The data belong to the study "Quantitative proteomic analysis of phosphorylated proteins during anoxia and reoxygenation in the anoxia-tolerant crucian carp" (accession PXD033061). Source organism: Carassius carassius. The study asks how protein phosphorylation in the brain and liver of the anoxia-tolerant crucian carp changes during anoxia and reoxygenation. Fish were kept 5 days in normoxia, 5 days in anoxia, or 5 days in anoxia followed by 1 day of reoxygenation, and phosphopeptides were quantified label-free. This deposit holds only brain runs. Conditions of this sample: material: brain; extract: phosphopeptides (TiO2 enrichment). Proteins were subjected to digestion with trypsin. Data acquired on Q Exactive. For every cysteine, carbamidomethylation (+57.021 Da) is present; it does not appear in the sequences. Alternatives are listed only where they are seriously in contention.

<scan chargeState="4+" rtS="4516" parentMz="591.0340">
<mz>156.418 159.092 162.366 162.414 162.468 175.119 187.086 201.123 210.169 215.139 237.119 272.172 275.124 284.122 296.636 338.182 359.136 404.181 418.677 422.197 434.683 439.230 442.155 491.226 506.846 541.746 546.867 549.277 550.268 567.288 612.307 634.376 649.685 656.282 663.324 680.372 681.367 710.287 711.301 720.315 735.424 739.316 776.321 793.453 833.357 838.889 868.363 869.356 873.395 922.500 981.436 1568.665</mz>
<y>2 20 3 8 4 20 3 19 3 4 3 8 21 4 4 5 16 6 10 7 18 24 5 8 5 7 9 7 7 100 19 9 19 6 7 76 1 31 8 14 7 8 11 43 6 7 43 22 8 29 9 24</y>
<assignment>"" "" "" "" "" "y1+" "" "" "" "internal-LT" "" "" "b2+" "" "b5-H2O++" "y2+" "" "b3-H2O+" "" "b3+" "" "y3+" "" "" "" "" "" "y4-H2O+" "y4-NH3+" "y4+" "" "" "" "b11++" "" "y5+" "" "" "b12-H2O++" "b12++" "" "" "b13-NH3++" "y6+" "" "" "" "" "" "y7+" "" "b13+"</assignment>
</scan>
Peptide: HHFSTDELTENQEIIQTYR (99%)
PTMs: none
Formula: C102H153N29O36
Calculated mass: 2360.1033 Da
Precursor error: +1.5 ppm
Backbone bonds with an ion: 10 of 18
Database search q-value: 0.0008
Termini: one end was not made by the enzyme
Residues the ladder does not order: S4-N11